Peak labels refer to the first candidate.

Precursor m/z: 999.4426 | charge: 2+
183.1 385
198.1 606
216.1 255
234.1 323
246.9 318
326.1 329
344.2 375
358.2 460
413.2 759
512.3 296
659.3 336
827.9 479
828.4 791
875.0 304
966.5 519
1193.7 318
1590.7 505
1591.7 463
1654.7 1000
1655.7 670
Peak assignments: -
Putative IDs: not identified
Neutral mass: 1996.871 Da

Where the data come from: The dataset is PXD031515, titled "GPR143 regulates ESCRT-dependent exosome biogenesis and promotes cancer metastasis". Material from Homo sapiens was analysed. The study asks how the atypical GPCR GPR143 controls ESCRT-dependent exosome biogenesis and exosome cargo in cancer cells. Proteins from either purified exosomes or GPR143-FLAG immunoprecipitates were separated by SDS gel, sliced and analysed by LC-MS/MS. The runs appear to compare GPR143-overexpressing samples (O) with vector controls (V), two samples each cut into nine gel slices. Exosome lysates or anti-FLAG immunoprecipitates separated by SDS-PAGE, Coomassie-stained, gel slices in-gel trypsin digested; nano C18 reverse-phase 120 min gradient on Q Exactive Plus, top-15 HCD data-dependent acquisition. Low-resolution MS/MS; allow 0.5 m/z on fragment masses.